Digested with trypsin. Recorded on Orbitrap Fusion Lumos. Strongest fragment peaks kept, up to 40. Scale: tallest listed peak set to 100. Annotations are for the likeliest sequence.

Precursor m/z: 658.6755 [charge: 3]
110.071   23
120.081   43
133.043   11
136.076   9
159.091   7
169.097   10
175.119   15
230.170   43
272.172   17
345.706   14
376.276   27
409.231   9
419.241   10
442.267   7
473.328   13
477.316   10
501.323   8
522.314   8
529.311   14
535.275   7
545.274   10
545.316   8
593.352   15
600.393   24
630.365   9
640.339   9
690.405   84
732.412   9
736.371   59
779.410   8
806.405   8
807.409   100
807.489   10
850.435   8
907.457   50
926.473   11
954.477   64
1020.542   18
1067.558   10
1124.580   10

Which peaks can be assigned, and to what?
y1 175.12, y2 272.17, y3 409.23, y4 522.31, y5 593.35, y6 690.41, y6^2+ 345.71, y7 850.44, y8 907.46, y9 1020.54, b4 736.37, b5 807.41, b6 954.48, b7 1067.56, b8 1124.58, a5 779.41, int PA 169.10, int PAIH 419.24, imm. H 110.07, imm. F 120.08, imm. C(cam) 133.04, whole tag 230.17

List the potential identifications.
(tmt)-EFTEAFLGC(cam)PAIHPR
Reliability: 0.99

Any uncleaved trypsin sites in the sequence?
None were missed.

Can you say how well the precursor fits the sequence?
The calculated value is m/z 658.6750, and the resulting error is +0.7 ppm.